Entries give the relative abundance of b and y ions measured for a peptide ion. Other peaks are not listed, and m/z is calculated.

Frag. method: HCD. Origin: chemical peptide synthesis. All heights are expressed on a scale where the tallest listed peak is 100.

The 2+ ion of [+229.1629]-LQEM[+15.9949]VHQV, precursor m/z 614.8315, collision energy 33
246.145 25 y2+
343.254 8 b1+
383.204 42 y3+
471.313 7 b2+
482.272 3 y4+
492.263 93 b6++
556.292 100 b7++
600.355 18 b3+
629.308 2 y5+
747.391 28 b4+
846.459 54 b5+
983.518 22 b6+

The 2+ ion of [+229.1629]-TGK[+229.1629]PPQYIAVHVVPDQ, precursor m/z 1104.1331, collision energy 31
147.076 2 y1+
262.103 2 y2+
331.218 3 b1+
359.156 15 y3+
458.225 11 y4+
672.408 15 b8++
694.352 9 y6+
707.927 50 b9++
745.497 22 b3+
757.461 85 b10++
793.420 1 y7+
825.990 100 b11++
842.550 1 b4+
864.457 2 y8+
875.524 61 b12++
925.059 52 b13++
1031.099 6 b15++
1067.661 2 b6+
1230.725 3 b7+
1343.809 5 b8+
1414.846 7 b9+
1462.769 2 y13+
1513.914 11 b10+
1650.973 1 b11+

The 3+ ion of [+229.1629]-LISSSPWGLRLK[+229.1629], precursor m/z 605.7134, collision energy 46
323.234 1 y3++
343.254 100 b1+
376.276 64 y1+
379.776 1 y4++
456.338 13 b2+
489.360 15 y2+
501.327 1 y6++
543.370 9 b3+
549.853 4 y7++
630.402 13 b4+
645.461 1 y3+
663.890 1 b10++
680.401 4 y10++
717.434 17 b5+
736.943 5 y11++
815.566 2 y5+
1000.567 1 b7+
1001.646 1 y6+
1057.588 2 b8+
1098.698 7 y7+
1272.763 2 y9+
1359.795 5 y10+
1472.879 2 y11+

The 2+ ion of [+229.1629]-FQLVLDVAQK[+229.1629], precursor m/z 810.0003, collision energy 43
376.276 53 y1+
377.239 72 b1+
504.334 27 y2+
505.297 100 b2+
575.371 30 y3+
618.381 68 b3+
674.440 30 y4+
717.450 41 b4+
789.467 12 y5+
830.534 11 b5+
902.551 14 y6+
945.561 47 b6+
1001.619 7 y7+
1044.629 7 b7+
1114.703 3 y8+
1115.666 5 b8+
1243.725 2 b9+

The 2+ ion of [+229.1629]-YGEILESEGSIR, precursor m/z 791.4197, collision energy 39
175.119 100 y1+
288.203 13 y2+
375.235 7 y3+
393.234 51 b1+
432.257 97 y4+
450.255 21 b2+
502.275 4 y9++
561.299 8 y5+
566.796 2 y10++
579.298 97 b3+
648.331 62 y6+
692.382 76 b4+
805.466 55 b5+
890.458 27 y8+
934.508 47 b6+
1003.542 34 y9+
1021.540 15 b7+
1132.584 11 y10+
1150.583 16 b8+
1189.606 46 y11+
1207.604 12 b9+
1294.636 14 b10+

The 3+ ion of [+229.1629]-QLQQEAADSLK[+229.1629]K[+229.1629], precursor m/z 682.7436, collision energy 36
358.229 37 b1+
367.270 5 y2++
376.276 29 y1+
423.812 4 y3++
467.328 100 y4++
471.313 24 b2+
524.842 7 y5++
560.361 7 y6++
599.371 20 b3+
660.400 8 y8++
724.430 10 y9++
727.430 12 b4+
733.534 8 y2+
788.459 12 y10++
835.978 7 b11++
845.001 24 y11++
856.473 17 b5+
927.510 10 b6+
933.650 11 y4+
998.547 4 b7+
1048.677 6 y5+
1113.574 36 b8+
1119.714 8 y6+
1190.751 6 y7+
1313.690 3 b10+
1319.793 5 y8+

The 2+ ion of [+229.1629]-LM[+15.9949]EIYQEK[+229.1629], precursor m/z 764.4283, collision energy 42
343.254 86 b1+
376.276 87 y1+
490.290 7 b2+
505.318 49 y2+
619.332 18 b3+
633.377 45 y3+
732.416 100 b4+
796.440 54 y4+
895.480 5 b5+
909.524 25 y5+
1038.567 12 y6+
1152.581 4 b7+

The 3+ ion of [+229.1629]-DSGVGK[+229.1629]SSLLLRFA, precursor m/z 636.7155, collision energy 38
237.123 20 y2+
345.197 52 b1+
393.224 12 y3+
432.229 13 b2+
489.251 23 b3+
501.803 21 b6++
506.309 10 y4+
545.319 14 b7++
588.319 22 b4+
588.835 61 b8++
619.393 9 y5+
645.377 100 b9++
660.914 13 y10++
701.919 68 b10++
710.448 5 y11++
732.477 5 y6+
738.959 10 y12++
758.461 23 b11++
782.475 45 y13++
819.509 9 y7+
906.541 14 y8+
1320.820 3 y10+

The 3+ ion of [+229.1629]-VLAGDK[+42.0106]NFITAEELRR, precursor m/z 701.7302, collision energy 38
166.114 2 y2++
175.119 100 y1+
222.656 35 y3++
287.177 25 y4++
329.239 63 b1+
331.220 4 y2+
351.698 3 y5++
387.217 10 y6++
428.260 23 b6++
437.741 19 y7++
442.323 41 b2+
444.304 10 y3+
485.282 15 b7++
494.283 12 y8++
513.360 36 b3+
558.816 40 b8++
567.817 10 y9++
570.381 19 b4+
573.347 10 y4+
624.838 7 y10++
665.882 2 b10++
685.408 76 b5+
701.401 14 b11++
709.891 74 y11++
767.405 2 y12++
773.426 11 y6+
795.915 6 y13++
830.443 2 b13++
831.434 14 y14++
855.514 23 b6+
874.474 26 y7+
887.976 20 y15++
965.036 13 b15++
969.557 38 b7+
987.558 7 y8+
1116.625 12 b8+
1134.627 3 y9+
1229.709 1 b9+
1248.670 2 y10+